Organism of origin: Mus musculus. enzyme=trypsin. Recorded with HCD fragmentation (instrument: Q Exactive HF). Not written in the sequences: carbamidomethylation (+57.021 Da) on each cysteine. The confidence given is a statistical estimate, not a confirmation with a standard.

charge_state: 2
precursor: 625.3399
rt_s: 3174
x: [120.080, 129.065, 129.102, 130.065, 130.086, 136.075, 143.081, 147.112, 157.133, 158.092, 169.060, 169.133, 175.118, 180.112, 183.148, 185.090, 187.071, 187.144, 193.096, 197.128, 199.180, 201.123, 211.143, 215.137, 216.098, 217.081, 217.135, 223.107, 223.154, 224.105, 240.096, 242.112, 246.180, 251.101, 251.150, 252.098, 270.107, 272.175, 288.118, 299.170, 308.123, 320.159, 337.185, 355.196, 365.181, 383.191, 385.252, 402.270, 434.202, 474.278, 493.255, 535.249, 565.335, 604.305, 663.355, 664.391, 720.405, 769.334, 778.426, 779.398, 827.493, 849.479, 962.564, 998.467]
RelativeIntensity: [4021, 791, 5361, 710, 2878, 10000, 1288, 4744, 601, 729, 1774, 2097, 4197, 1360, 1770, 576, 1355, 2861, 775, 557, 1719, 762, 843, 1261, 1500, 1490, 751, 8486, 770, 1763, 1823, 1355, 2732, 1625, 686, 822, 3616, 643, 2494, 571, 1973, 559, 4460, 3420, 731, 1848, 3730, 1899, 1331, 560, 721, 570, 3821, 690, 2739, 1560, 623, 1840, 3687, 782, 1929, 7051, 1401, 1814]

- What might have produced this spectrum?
  EGTIANVYGVVK
Match confidence: 99%
Next best: none close

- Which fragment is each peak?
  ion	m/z
y1-H2O	129.102
y1-NH3	130.086
imm(Y)	136.075
y1	147.112
b2-H2O	169.060
b2	187.071
y2	246.180
b3-H2O	270.107
b3	288.118
internal IAN	299.170
internal VYG	320.159
b4-H2O	383.191
y4	402.270
internal NVYG	434.202
y5	565.335
y8	849.479
y9	962.564

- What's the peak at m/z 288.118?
  At m/z 288.118 the ion is b3, which denotes the first 3 residues (EGT), charge 1+.

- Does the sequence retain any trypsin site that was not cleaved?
  Zero missed sites.

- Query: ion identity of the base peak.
  The m/z 136.075 peak is imm(Y), meaning the immonium ion of tyrosine.

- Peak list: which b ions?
  b2 and b3.